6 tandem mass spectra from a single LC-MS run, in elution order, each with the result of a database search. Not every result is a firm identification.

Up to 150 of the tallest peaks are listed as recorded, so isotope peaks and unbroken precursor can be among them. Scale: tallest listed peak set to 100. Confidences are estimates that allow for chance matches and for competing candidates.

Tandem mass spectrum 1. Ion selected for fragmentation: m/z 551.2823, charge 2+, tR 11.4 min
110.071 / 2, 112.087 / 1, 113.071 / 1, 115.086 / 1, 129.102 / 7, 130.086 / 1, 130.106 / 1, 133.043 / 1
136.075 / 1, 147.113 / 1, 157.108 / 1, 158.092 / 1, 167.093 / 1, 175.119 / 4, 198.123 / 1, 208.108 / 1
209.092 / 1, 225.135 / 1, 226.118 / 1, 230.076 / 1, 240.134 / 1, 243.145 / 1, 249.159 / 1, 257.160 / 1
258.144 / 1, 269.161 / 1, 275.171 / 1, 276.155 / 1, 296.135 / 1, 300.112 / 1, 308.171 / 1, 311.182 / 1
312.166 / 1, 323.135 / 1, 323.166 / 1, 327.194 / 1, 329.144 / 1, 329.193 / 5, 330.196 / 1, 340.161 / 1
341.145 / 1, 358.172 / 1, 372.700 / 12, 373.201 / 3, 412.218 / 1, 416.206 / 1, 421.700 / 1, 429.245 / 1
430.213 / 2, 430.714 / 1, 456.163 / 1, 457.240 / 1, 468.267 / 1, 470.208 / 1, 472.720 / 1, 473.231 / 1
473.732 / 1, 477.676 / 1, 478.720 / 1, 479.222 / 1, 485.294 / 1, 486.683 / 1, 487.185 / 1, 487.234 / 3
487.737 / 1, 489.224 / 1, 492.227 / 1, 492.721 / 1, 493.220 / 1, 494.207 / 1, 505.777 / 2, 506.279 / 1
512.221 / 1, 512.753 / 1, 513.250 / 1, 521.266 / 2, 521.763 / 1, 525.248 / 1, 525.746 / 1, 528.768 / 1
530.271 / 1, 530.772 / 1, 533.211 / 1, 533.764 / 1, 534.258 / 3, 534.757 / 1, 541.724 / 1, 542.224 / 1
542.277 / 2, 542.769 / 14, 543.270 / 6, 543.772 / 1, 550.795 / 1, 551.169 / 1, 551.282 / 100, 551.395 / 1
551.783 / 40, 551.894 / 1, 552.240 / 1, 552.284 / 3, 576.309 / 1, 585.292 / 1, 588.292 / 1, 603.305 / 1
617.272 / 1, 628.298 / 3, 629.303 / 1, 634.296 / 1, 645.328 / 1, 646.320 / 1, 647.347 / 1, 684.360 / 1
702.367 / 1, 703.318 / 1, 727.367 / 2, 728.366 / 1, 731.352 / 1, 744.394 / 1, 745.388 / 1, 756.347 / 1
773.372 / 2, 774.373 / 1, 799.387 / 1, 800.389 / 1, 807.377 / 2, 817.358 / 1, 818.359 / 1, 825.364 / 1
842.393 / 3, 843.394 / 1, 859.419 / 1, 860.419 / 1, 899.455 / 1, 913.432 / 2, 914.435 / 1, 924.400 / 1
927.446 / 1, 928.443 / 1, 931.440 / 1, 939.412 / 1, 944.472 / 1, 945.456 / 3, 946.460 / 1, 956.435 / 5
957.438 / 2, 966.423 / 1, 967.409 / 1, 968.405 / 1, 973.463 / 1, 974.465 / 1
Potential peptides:
#1 KNDVC(cam)RPGR	99%
Monoisotopic mass: 1100.5509 Da; Protein: Sodium/potassium-transporting ATPase subunit beta-2 (ATP1B2, Q28030); Peptide ends: one end was not made by the enzyme
Explained peaks:
* 112.087 = R-NH3 immonium
* 133.043 = C(cam) immonium
* 157.108 = y1-H2O+
* 158.092 = y1-NH3+
* 175.119 = y1+
* 225.135 = b2-H2O+
* 226.118 = b2-NH3+
* 230.076 = internal ND
* 243.145 = b2+
* 311.182 = y3-H2O+
* 312.166 = y3-NH3+
* 323.166 = y5++
* 329.144 = internal NDV
* 329.193 = y3+
* 330.196 = y3+ iso1
* 340.161 = b3-H2O+
* 341.145 = b3-NH3+
* 358.172 = b3+
* 372.700 = y6++
* 373.201 = y6++ iso1
* 416.206 = internal VC(cam)R
* 421.700 = y7-NH3++
* 429.245 = a4+
* 430.213 = y7++
* 430.714 = y7++ iso1
* 457.240 = b4+
* 468.267 = y4-NH3+
* 478.720 = y8-NH3++
* 479.222 = y8-NH3++ iso1
* 485.294 = y4+
* 487.234 = y8++
* 487.737 = y8++ iso1
* 542.277 = precursor-H2O++
* 542.769 = precursor-NH3++
* 543.270 = precursor-NH3++ iso1
* 543.772 = precursor-NH3++ iso2
* 551.282 = precursor++
* 551.783 = precursor++ iso1
* 552.284 = precursor++ iso2
* 617.272 = b5+
* 628.298 = y5-NH3+
* 629.303 = y5-NH3+ iso1
* 645.328 = y5+
* 727.367 = y6-NH3+
* 728.366 = y6-NH3+ iso1
* 744.394 = y6+
* 756.347 = b6-NH3+
* 773.372 = b6+
* 774.373 = b6+ iso1
* 842.393 = y7-NH3+
* 843.394 = y7-NH3+ iso1
* 859.419 = y7+
* 860.419 = y7+ iso1
* 899.455 = a8+
* 927.446 = b8+
* 928.443 = b8+ iso1
* 956.435 = y8-NH3+
* 957.438 = y8-NH3+ iso1
* 973.463 = y8+
* 974.465 = y8+ iso1

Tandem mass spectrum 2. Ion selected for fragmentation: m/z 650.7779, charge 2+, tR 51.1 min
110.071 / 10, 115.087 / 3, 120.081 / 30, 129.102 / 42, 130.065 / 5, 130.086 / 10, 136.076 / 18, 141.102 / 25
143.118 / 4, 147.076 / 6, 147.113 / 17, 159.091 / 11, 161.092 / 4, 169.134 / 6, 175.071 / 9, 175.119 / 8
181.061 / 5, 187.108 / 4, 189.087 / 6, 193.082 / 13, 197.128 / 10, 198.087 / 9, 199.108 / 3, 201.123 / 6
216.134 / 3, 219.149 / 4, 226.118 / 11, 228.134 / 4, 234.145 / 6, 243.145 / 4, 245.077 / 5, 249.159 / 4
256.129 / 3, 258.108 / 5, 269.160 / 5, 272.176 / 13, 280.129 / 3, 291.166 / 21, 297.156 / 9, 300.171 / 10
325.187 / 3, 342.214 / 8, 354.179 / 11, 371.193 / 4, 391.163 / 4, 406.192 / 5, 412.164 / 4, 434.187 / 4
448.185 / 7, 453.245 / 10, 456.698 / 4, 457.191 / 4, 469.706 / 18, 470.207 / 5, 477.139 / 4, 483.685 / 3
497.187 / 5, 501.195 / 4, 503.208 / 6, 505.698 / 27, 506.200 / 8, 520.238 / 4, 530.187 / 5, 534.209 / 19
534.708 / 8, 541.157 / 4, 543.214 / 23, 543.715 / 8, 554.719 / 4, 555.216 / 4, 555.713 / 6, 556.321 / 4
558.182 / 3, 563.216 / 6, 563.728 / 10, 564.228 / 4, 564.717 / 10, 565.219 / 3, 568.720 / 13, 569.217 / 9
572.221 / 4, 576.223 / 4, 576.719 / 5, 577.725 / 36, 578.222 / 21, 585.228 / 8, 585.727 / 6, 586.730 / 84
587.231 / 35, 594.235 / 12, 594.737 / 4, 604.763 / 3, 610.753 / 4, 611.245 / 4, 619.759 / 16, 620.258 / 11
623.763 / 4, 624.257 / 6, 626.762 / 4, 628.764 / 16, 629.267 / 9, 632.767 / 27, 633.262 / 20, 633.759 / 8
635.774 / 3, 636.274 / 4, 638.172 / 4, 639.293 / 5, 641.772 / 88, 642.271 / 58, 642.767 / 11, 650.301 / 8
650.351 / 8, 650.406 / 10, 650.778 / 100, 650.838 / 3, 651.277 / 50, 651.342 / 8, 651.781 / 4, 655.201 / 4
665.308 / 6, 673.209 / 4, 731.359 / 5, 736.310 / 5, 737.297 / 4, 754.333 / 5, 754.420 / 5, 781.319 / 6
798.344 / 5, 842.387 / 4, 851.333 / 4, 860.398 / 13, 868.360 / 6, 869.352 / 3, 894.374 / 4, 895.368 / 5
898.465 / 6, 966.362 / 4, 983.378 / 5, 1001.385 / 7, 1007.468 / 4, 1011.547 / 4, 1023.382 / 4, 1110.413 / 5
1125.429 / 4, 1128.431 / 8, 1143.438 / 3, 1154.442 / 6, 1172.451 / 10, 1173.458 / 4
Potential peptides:
#1 IWTNIDNDGSK with a calcium ion in place of two protons (+37.947 Da); the site is not settled	90%
Protein: Basigin (BSG, A0AAA9SSZ2)
Explained peaks:
* 129.102 = y1-H2O+
* 130.086 = y1-NH3+
* 147.113 = y1+
* 159.091 = W immonium
* 216.134 = y2-H2O+
* 234.145 = y2+
* 272.176 = a2+
* 291.166 = y3+
* 300.171 = b2+
* 406.192 = y4+
* 501.195 = y9++
* 503.208 = y5-NH3+
* 520.238 = y5+
* 585.228 = y10-H2O++
* 585.727 = y10-H2O++ iso1
* 594.235 = y10++
* 594.737 = y10++ iso1
* 641.772 = precursor-H2O++
* 642.271 = precursor-H2O++ iso1
* 642.767 = precursor-H2O++ iso2
* 650.778 = precursor++
* 651.277 = precursor++ iso1
* 651.781 = precursor++ iso2
* 655.201 = y6-H2O+
* 673.209 = y6+
* 781.319 = b6+
* 895.368 = b7+
* 983.378 = y9-H2O+
* 1001.385 = y9+
* 1154.442 = b10+

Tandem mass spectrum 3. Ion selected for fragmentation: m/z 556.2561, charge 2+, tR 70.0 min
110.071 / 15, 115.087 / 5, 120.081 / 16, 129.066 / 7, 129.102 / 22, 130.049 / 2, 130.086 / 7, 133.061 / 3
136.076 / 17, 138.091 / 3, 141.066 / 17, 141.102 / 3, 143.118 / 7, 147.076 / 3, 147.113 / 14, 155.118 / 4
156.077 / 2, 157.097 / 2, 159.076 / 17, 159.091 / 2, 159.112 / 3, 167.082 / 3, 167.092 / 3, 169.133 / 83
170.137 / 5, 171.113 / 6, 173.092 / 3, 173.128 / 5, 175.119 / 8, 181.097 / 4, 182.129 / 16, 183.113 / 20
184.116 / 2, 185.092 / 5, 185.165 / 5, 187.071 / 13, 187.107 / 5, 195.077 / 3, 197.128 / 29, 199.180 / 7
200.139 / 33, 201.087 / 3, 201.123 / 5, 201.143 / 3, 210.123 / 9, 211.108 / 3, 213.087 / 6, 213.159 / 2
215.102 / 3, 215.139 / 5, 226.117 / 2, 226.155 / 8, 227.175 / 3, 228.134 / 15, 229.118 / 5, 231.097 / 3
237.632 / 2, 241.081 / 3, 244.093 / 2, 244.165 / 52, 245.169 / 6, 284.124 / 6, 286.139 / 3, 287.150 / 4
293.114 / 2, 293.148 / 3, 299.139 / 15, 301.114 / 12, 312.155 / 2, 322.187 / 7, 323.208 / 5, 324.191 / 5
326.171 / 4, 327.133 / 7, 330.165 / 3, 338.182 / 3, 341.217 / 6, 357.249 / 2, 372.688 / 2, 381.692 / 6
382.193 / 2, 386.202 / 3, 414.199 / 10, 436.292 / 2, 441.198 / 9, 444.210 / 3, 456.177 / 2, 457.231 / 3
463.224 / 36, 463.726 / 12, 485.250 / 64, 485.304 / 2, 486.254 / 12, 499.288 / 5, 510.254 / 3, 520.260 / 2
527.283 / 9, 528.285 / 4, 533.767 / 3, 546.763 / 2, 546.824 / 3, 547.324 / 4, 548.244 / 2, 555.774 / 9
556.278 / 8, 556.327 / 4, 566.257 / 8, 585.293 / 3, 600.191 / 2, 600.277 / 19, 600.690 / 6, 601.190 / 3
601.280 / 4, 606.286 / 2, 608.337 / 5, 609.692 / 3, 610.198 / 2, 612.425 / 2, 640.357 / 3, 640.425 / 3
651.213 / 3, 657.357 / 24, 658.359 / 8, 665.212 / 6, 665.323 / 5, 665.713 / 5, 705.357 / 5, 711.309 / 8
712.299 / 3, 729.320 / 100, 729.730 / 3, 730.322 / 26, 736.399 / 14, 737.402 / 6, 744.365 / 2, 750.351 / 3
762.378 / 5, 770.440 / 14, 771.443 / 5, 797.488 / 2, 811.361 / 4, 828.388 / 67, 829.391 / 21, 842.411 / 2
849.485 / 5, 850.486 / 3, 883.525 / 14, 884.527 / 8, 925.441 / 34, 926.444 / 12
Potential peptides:
#1 ADPVEDFRY	99%
Monoisotopic mass: 1110.4982 Da; Protein: Retinal-specific phospholipid-transporting ATPase ABCA4 (ABCA4, F1MWM0); Peptide ends: one end was not made by the enzyme
Explained peaks:
* 120.081 = F immonium
* 136.076 = Y immonium
* 159.076 = a2+
* 187.071 = b2+
* 284.124 = b3+
* 312.155 = internal DPV
* 326.171 = internal PVE
* 338.182 = y2+
* 441.198 = internal DPVE
* 463.224 = y7++
* 463.726 = y7++ iso1
* 485.250 = y3+
* 486.254 = y3+ iso1
* 548.244 = internal EDFR
* 600.277 = y4+
* 601.280 = y4+ iso1
* 711.309 = y5-H2O+
* 712.299 = y5-NH3+
* 729.320 = y5+
* 730.322 = y5+ iso1
* 744.365 = internal PVEDFR
* 811.361 = y6-NH3+
* 828.388 = y6+
* 829.391 = y6+ iso1
* 925.441 = y7+
* 926.444 = y7+ iso1

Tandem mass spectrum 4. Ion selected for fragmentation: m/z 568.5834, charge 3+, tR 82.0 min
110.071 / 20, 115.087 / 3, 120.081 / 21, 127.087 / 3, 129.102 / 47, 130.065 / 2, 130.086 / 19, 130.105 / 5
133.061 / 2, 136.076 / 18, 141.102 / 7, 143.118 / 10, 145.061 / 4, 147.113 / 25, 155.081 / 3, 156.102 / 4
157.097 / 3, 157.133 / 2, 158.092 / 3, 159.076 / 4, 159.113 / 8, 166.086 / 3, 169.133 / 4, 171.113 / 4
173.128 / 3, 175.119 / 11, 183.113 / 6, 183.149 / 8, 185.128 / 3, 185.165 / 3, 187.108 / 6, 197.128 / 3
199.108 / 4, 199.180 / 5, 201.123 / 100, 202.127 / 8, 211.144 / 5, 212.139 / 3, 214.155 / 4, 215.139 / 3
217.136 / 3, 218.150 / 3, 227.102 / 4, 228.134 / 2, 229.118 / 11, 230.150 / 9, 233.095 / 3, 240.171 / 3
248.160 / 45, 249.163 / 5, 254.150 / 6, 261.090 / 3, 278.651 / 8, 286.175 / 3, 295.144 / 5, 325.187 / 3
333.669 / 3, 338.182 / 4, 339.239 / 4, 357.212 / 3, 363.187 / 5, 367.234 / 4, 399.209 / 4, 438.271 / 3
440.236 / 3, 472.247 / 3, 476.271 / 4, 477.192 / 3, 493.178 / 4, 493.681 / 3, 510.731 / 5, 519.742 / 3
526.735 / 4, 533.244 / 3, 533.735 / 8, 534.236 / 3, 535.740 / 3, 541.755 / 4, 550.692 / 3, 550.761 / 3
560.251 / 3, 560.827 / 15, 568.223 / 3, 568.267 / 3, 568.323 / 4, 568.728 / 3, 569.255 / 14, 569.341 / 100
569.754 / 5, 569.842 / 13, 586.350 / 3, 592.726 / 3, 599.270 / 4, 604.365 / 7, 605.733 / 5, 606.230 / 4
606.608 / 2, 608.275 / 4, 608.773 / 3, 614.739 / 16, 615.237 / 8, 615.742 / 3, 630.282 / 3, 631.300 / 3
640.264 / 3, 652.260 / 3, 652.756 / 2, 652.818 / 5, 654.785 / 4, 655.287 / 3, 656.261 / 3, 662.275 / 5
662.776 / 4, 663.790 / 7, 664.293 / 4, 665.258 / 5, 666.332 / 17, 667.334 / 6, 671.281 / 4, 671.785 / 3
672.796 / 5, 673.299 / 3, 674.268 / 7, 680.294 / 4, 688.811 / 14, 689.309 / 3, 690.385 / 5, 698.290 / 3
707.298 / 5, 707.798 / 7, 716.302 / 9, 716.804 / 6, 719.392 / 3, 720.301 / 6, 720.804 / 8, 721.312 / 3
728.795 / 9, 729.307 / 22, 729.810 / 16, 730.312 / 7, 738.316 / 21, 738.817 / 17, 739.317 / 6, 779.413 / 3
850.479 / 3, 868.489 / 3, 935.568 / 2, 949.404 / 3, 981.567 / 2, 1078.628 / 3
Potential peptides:
#1 DIMEDTIEDKLDTK with a calcium ion in place of two protons (+37.947 Da); the site is not settled	90%
Protein: Syntaxin-binding protein 1 (STXBP1, P61763)
Explained peaks:
* 129.102 = y1-H2O+
* 130.086 = y1-NH3+
* 130.105 = y1-H2O+ iso1
* 147.113 = y1+
* 197.128 = internal TI-H2O
* 201.123 = a2+
* 202.127 = a2+ iso1
* 215.139 = internal TI
* 229.118 = b2+
* 230.150 = y2-H2O+
* 233.095 = internal ME-CO
* 248.160 = y2+
* 249.163 = y2+ iso1
* 261.090 = internal ME
* 357.212 = internal DKL
* 363.187 = y3+
* 476.271 = y4+
* 541.755 = y9-H2O++
* 550.761 = y9++
* 586.350 = y5-H2O+
* 599.270 = y10-H2O++
* 604.365 = y5+
* 605.733 = b10-H2O++
* 606.230 = b10-H2O++ iso1
* 608.275 = y10++
* 608.773 = y10++ iso1
* 614.739 = b10++
* 615.237 = b10++ iso1
* 615.742 = b10++ iso2
* 662.275 = b11-H2O++
* 662.776 = b11-H2O++ iso1
* 663.790 = y11-H2O++
* 664.293 = y11-H2O++ iso1
* 671.281 = b11++
* 671.785 = b11++ iso1
* 672.796 = y11++
* 673.299 = y11++ iso1
* 719.392 = y6+
* 728.795 = b12++
* 729.307 = y12-H2O++
* 729.810 = y12-H2O++ iso1
* 730.312 = y12-H2O++ iso2
* 738.316 = y12++
* 738.817 = y12++ iso1
* 739.317 = y12++ iso2

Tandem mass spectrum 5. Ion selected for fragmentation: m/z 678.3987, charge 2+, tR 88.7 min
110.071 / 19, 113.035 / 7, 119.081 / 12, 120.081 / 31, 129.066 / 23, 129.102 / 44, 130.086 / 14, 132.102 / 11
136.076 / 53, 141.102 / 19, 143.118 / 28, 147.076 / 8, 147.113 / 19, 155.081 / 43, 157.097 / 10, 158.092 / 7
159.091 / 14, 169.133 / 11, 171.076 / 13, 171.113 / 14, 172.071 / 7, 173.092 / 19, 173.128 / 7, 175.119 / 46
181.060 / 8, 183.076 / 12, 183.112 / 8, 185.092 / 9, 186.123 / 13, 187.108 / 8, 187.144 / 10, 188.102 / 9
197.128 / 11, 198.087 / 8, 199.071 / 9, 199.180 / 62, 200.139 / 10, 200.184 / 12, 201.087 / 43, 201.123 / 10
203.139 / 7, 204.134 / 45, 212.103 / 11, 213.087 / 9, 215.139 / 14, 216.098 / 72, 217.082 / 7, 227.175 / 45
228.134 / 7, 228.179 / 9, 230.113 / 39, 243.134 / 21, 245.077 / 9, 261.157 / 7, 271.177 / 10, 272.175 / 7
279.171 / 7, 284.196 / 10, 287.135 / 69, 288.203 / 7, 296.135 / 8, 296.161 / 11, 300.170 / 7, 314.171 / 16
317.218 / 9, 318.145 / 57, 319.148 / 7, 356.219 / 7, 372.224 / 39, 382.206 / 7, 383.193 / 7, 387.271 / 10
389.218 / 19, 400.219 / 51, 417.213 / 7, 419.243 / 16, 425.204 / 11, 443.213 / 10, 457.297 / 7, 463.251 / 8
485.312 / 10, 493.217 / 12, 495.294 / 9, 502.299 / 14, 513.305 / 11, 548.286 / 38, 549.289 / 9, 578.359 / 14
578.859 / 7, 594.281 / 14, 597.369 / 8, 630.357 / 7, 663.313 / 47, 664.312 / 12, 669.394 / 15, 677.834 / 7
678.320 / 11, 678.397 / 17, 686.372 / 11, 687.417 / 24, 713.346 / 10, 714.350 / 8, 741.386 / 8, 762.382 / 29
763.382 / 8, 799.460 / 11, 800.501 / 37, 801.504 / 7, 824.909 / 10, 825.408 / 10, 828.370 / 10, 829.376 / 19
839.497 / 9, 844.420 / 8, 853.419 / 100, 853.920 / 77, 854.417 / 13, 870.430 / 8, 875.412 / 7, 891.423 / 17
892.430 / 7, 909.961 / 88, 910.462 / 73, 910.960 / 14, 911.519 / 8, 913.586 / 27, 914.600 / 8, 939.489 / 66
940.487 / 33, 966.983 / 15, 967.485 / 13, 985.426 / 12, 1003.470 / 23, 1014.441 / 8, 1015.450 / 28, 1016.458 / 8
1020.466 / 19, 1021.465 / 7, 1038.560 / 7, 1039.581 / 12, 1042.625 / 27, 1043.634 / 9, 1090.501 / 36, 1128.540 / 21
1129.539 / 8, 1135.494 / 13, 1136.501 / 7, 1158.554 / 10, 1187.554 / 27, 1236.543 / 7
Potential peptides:
#1 EALELLK(cam)NAIGK	75%
Explained peaks:
* 129.102 = y1-H2O+
* 130.086 = y1-NH3+
* 147.113 = y1+
* 173.092 = a2+
* 183.076 = b2-H2O+
* 186.123 = y2-H2O+
* 187.108 = y2-NH3+
* 201.087 = b2+
* 204.134 = y2+
* 296.161 = b3-H2O+
* 314.171 = b3+
* 317.218 = y3+
* 419.243 = b7-NH3++
* 425.204 = b4-H2O+
* 443.213 = b4+
* 457.297 = y8++
* 502.299 = y5+
* 513.305 = y9-NH3++
* 578.359 = y10++
* 578.859 = y10++ iso1
* 678.397 = precursor++
* 687.417 = y6+
* 800.501 = y7+
* 801.504 = y7+ iso1
* 913.586 = y8+
* 1039.581 = b9+
* 1042.625 = y9+
* 1043.634 = y9+ iso1

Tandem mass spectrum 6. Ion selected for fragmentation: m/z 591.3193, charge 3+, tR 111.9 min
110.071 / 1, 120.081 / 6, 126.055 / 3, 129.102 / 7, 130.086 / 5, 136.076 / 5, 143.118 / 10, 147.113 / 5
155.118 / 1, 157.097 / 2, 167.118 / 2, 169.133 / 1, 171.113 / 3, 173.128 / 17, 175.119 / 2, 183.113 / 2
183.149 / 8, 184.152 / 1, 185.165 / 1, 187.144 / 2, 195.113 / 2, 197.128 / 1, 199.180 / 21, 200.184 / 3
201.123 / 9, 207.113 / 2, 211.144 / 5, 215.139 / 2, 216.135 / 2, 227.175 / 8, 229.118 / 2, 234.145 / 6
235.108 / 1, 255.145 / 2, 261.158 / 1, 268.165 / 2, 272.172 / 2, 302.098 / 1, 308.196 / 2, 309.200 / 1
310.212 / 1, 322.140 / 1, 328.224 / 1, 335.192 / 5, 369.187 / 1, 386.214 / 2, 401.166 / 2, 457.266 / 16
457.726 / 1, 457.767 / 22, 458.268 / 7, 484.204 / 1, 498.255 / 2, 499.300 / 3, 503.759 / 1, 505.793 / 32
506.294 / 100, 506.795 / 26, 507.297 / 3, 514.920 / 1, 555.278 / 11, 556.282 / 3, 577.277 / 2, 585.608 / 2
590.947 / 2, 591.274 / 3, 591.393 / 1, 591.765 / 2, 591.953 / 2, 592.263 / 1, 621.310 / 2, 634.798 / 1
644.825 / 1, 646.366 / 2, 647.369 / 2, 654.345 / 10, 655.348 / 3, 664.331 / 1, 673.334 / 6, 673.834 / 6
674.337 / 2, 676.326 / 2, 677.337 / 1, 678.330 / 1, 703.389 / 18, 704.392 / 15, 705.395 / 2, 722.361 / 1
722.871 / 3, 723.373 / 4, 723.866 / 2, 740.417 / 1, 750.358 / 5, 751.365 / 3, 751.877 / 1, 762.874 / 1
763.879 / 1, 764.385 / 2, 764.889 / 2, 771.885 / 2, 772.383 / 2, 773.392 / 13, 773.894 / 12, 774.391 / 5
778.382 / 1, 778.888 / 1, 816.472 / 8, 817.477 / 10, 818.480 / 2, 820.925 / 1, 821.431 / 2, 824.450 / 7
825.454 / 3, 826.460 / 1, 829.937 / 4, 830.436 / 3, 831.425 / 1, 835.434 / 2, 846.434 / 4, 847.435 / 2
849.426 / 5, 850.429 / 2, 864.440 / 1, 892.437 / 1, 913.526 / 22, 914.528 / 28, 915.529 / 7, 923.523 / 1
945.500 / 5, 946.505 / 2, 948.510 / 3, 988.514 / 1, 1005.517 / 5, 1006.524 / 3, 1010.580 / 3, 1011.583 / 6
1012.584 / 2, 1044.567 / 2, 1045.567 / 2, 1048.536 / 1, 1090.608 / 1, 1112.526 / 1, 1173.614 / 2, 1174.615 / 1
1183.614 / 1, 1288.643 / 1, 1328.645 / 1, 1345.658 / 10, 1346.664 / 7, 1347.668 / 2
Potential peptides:
#1 ILTVGDEVVGIVGYTSK plus a sodium ion in place of a proton (+21.982 Da), site not determined	90%
Protein: 5'-nucleotidase (NT5E, Q05927)
Explained peaks:
* 129.102 = y1-H2O+
* 130.086 = y1-NH3+
* 136.076 = Y immonium
* 147.113 = y1+
* 199.180 = a2+
* 200.184 = a2+ iso1
* 216.135 = y2-H2O+
* 227.175 = b2+
* 234.145 = y2+
* 310.212 = b3-H2O+
* 322.140 = internal GYT
* 328.224 = b3+
* 335.192 = y3+
* 498.255 = y4+
* 555.278 = y5+
* 556.282 = y5+ iso1
* 644.825 = y12++
* 654.345 = y6+
* 655.348 = y6+ iso1
* 664.331 = y13-H2O++
* 673.334 = y13++
* 673.834 = y13++ iso1
* 674.337 = y13++ iso2
* 722.871 = y14++
* 723.373 = y14++ iso1
* 750.358 = b7+
* 751.365 = b7+ iso1
* 764.385 = y15-H2O++
* 764.889 = y15-H2O++ iso1
* 773.392 = y15++
* 773.894 = y15++ iso1
* 774.391 = y15++ iso2
* 820.925 = y16-H2O++
* 821.431 = y16-H2O++ iso1
* 824.450 = y8+
* 825.454 = y8+ iso1
* 826.460 = y8+ iso2
* 829.937 = y16++
* 830.436 = y16++ iso1
* 831.425 = b8-H2O+
* 849.426 = b8+
* 850.429 = b8+ iso1
* 923.523 = y9+
* 948.510 = b9+
* 1005.517 = b10+
* 1006.524 = b10+ iso1
* 1173.614 = y11+
* 1174.615 = y11+ iso1
* 1288.643 = y12+
* 1328.645 = y13-NH3+
* 1345.658 = y13+
* 1346.664 = y13+ iso1
* 1347.668 = y13+ iso2

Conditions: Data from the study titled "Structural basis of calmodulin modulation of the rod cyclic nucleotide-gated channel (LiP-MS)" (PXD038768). The sample originates from Bos taurus. Rod outer segments in LiP buffer, calmodulin titration, 5 min proteinase K or water, boiled, deoxycholate, TCEP/iodoacetamide, trypsin/Lys-C, C18 cleanup; Easy-nLC 1200 C18 120 min gradient, Orbitrap Exploris 480, 41-window DIA; pooled DDA for library. Sample conditions: material: rod outer segment membranes. The protease here was trypsin. Instrument and fragmentation method: Orbitrap Exploris 480, HCD.